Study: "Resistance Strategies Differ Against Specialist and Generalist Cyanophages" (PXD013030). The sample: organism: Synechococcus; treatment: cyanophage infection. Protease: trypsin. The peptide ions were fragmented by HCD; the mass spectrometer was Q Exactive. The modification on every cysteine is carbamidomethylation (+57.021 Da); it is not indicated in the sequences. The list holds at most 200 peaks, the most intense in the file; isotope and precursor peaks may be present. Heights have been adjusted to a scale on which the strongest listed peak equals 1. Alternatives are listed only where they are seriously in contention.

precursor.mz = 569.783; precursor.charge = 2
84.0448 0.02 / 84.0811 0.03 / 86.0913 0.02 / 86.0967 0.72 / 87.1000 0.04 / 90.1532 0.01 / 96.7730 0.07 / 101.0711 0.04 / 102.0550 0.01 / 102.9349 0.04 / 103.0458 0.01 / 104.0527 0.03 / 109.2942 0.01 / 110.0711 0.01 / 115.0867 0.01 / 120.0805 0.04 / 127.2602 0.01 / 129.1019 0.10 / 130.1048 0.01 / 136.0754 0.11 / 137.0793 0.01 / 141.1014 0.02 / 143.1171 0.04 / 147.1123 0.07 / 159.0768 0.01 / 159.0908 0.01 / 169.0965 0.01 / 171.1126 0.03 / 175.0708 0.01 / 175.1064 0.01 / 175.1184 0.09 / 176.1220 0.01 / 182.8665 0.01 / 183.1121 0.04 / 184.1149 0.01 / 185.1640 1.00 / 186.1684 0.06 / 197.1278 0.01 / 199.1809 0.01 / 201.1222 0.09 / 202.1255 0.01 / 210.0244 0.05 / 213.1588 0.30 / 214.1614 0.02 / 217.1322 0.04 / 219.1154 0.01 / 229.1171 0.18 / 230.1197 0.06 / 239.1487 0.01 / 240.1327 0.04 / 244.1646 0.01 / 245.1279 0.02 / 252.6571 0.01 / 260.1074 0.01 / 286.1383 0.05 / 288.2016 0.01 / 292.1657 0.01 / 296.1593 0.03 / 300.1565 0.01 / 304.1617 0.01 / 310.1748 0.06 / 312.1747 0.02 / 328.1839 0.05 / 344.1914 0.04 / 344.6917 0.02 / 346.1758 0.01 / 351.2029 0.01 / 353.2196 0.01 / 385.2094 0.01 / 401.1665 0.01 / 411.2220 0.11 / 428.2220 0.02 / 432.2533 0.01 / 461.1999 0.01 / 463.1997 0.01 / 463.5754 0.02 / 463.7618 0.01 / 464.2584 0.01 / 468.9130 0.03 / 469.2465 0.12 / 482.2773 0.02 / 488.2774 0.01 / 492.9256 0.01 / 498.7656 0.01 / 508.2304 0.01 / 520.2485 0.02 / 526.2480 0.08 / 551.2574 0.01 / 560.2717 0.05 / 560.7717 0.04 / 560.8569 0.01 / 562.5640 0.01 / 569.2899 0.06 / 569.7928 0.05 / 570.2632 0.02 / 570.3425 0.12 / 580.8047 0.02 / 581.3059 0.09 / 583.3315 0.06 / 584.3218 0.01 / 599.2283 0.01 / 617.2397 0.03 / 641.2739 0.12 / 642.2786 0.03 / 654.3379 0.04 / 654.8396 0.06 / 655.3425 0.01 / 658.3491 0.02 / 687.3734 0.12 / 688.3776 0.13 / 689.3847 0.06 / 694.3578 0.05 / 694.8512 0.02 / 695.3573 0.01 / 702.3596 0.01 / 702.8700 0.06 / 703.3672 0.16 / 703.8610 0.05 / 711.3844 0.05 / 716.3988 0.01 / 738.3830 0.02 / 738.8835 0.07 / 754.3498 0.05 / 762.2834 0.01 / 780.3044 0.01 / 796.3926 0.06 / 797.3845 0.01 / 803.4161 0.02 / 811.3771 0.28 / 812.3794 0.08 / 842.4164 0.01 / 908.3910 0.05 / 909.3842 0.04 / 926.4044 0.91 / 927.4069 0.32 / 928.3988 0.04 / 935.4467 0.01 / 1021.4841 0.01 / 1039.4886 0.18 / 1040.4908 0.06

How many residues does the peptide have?
The peptide has 10 residues.

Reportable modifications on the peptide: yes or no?
Yes, this peptide has deamidation on N3.

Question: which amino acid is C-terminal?
That is lysine (K).

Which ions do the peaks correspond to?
{"147.1123": "y1", "310.1748": "y2", "411.2220": "y3", "526.2480": "y4", "641.2739": "y5", "811.3771": "y7", "926.4044": "y8", "1039.4886": "y9", "520.2485": "y9 2+", "213.1588": "b2", "328.1839": "b3", "385.2094": "b4", "129.1019": "y1-H2O", "292.1657": "y2-H2O", "908.3910": "y8-H2O", "1021.4841": "y9-H2O", "185.1640": "a2", "143.1171": "int GL-CO", "171.1126": "int GL", "201.1222": "int LN[+0.9840]-CO", "229.1171": "int LN[+0.9840]", "286.1383": "int LN[+0.9840]G", "401.1665": "int N[+0.9840]GLD", "84.0811": "immonium K-NH3", "86.0967": "immonium L/I", "136.0754": "immonium Y", "87.1000": "immonium L/I iso1", "130.1048": "y1-H2O iso1", "137.0793": "immonium Y iso1", "186.1684": "a2 iso1", "202.1255": "int LN[+0.9840]-CO iso1", "214.1614": "b2 iso1", "230.1197": "int LN[+0.9840] iso1", "642.2786": "y5 iso1", "812.3794": "y7 iso1", "927.4069": "y8 iso1", "1040.4908": "y9 iso1"}

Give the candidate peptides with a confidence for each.
VLN[+0.9840]GLDDTYK
Estimated confidence: 0.99
Also possible: nothing close

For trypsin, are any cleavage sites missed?
The peptide contains none.

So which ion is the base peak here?
The signal at m/z 185.1640 is annotated a2: the first 2 residues (VL), charge 1+, minus CO.

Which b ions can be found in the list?
b2, b3 and b4.